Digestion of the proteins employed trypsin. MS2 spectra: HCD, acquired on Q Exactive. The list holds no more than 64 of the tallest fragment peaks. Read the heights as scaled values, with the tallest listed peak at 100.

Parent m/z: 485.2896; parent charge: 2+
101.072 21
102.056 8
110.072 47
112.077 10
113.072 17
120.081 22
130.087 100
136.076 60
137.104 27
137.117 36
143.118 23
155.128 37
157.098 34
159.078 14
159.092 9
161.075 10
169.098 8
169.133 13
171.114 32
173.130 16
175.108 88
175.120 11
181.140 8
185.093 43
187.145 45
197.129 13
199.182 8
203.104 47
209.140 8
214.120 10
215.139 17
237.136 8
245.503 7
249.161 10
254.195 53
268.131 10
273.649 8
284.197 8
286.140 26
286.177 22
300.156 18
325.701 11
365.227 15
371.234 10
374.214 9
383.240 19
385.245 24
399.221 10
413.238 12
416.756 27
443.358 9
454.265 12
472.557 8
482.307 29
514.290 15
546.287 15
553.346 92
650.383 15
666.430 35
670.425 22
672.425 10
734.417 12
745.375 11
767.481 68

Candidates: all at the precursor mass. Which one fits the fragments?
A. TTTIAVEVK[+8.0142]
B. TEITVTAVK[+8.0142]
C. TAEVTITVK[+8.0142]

(A)
Ion matches (b and y): 8 for A, 2 for B and 2 for C.

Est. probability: 0.99
Annotated peaks:
  102.056 immonium E
  137.117 y1-H2O
  155.128 y1
  175.108 a2
  185.093 b2-H2O
  203.104 b2
  254.195 y2
  284.197 internal-IAV
  286.140 b3-H2O
  286.177 internal-TIA
  300.156 internal-AVE
  365.227 y3-H2O
  383.240 y3
  385.245 internal-TIAV
  399.221 b4-H2O
  413.238 internal-IAVE
  482.307 y4
  553.346 y5
  666.430 y6
  767.481 y7